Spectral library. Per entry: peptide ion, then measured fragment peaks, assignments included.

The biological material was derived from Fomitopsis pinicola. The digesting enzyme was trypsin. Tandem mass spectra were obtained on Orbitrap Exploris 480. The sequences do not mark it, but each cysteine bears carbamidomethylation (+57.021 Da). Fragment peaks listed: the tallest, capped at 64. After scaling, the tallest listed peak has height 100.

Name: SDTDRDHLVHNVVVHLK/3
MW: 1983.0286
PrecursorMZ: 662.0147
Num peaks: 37
129.102 35 y1-H2O
147.113 18 y1
175.119 12
208.607 6
215.140 9
226.541 100
226.573 27
243.136 7
257.342 7
260.197 9 y2
268.271 7
357.177 10
414.165 14 b7++
470.710 16 b8++
473.289 13 y8++
487.791 14
575.273 8
578.831 8
588.768 8 b10++
645.798 14 b11++
646.298 15 b11++ iso1
681.326 12
690.265 8 b6
695.330 25 b12++
744.863 32 b13++
794.401 22 b14++
803.460 13
808.503 12 y7
827.333 16 b7
877.526 19
911.387 12
940.421 15 b8
945.565 10 y8
974.571 15
1011.500 10
1039.484 23 b9
1227.114 7
Probability: 0.99

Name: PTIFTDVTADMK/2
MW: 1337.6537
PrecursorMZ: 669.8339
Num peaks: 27
120.080 57 Imm-F
129.102 32 y1-H2O
136.075 20
143.118 10
147.113 19 y1
157.110 9
160.613 9
171.113 54 a2
175.119 15
181.098 47 b2-H2O
199.107 57 b2
201.120 10
212.103 10
226.530 39
226.561 100
278.153 23 y2
294.182 27 b3-H2O
312.192 9 b3
361.027 14
477.238 9
565.269 17 y5
566.258 13
880.407 32 y8
881.395 14
1027.485 41 y9
1140.541 15
1241.605 17 y11
Probability: 0.99

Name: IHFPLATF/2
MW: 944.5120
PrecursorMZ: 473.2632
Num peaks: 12
120.081 44 Imm-F
166.087 31 y1
206.875 7
226.537 100
226.569 69
251.150 23 b2
267.135 15 y2
282.183 8 internal PLA
386.849 8
398.219 27 b3
680.405 8
800.031 9
Probability: 0.99

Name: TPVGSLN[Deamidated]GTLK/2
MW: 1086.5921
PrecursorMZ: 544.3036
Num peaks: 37
120.081 72
129.102 34 y1-H2O
130.086 11 y1-NH3
136.076 14
143.118 11
147.113 21 y1
169.134 45
171.113 39 a2
175.119 44
197.128 19
199.108 31 b2
200.076 9
226.532 51
226.563 100
260.197 10 y2
298.176 10 b3
325.043 9
365.195 30
418.267 11 y4
453.210 32
478.280 17
493.781 27 y10++
533.293 30 y5
554.258 41
646.375 12 y6
690.398 19
691.383 18
701.320 20
758.345 69
759.359 13
772.417 12 y8-H2O
788.409 9
790.428 89 y8
805.437 11
829.380 13
889.498 37 y9
916.491 10
Probability: 0.99